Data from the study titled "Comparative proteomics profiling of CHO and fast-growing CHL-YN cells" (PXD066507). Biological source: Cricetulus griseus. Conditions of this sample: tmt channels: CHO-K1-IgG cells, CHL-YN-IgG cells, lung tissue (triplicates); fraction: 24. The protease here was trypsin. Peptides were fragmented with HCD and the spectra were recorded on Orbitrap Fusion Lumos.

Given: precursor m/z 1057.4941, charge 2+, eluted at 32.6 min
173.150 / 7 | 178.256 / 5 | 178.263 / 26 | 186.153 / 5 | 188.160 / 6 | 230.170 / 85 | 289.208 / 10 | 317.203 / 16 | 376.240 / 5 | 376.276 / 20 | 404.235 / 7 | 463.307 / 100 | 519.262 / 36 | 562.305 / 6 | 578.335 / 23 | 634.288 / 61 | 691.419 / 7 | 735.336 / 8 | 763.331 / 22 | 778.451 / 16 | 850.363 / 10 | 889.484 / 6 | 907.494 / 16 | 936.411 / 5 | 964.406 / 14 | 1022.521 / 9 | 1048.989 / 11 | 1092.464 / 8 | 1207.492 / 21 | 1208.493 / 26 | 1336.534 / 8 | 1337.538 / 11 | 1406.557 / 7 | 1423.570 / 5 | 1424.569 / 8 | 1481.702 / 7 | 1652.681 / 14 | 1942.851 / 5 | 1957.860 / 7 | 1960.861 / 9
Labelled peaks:
m/z 376.276: y1
m/z 463.307: y2
m/z 578.335: y3
m/z 691.419: y4
m/z 778.451: y5
m/z 907.494: y6
m/z 1022.521: y7
m/z 317.203: b1
m/z 404.235: b2
m/z 519.262: b3
m/z 634.288: b4
m/z 763.331: b5
m/z 850.363: b6
m/z 964.406: b7
m/z 1092.464: b8
m/z 1207.492: b9
m/z 1336.534: b10
m/z 1423.570: b11
m/z 889.484: y6-18
m/z 289.208: a1
m/z 376.240: a2
m/z 735.336: a5
m/z 936.411: a7
m/z 1048.989: precursor-17(2+)
m/z 230.170: whole tag
m/z 1208.493: b9 iso1
m/z 1337.538: b10 iso1
m/z 1424.569: b11 iso1
Match: [TMT6plex]-SSDDESNQDESIDSK[TMT6plex] 99%
Monoisotopic mass: 2112.9701 Da
Share of listed intensity explained: 85%
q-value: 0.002
Measured neutral mass: 2112.974 Da
Peptide ends: one end was not made by the enzyme
Residues the ladder does not order: none